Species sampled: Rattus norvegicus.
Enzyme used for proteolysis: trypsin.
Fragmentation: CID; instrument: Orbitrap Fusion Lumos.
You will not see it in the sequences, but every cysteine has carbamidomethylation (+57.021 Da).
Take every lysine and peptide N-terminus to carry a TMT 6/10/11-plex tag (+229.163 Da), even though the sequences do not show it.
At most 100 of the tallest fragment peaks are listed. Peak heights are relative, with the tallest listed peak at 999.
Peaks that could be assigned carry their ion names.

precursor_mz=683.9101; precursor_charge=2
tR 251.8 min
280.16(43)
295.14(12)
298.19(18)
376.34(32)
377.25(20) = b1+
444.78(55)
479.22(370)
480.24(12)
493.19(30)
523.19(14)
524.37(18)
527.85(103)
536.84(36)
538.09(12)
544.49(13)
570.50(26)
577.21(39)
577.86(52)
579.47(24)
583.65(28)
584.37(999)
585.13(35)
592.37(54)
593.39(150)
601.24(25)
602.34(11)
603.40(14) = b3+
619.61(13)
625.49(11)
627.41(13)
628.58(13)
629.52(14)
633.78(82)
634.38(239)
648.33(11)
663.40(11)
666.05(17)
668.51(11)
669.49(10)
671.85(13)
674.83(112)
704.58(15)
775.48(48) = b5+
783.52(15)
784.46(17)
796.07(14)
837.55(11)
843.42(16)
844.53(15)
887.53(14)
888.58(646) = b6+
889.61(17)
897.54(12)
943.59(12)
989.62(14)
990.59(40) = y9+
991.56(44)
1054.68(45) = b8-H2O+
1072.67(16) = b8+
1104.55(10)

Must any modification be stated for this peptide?
No, none to report.

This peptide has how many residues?
Residues: 10.

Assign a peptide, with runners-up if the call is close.
FIITALPSIY
Posterior probability: 0.99

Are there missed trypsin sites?
The peptide contains none.

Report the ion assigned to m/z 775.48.
At m/z 775.48: b5+, corresponding to the first 5 residues (FIITA), charge 1+.